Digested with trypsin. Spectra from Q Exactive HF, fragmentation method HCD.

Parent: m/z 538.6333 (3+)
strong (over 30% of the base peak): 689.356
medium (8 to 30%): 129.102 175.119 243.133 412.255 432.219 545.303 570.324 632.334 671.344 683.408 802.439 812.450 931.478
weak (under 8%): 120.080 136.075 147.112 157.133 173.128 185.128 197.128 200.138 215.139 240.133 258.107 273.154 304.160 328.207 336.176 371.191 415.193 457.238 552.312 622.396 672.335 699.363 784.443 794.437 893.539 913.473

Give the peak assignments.
* 175.119 = y1
* 304.160 = y2
* 432.219 = y3
* 545.303 = y4
* 273.154 = y4^2
* 632.334 = y5
* 689.356 = y6
* 802.439 = y7
* 931.478 = y8
* 200.138 = b2
* 457.238 = b4
* 570.324 = b5
* 683.408 = b6
* 812.450 = b7
* 415.193 = y3-NH3
* 671.344 = y6-H2O
* 672.335 = y6-NH3
* 336.176 = y6-H2O^2
* 913.473 = y8-H2O
* 699.363 = y12-NH3^2
* 552.312 = b5-H2O
* 794.437 = b7-H2O
* 215.139 = EL-CO internal
* 243.133 = EL internal
* 258.107 = QE internal
* 371.191 = QEL internal

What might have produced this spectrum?
AKQELLEIGSLQER
Probability correct: 98%

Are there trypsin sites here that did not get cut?
The number of missed sites is 1: after K2.

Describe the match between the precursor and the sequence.
Calculated m/z 538.6334 implies an error of -0.2 ppm.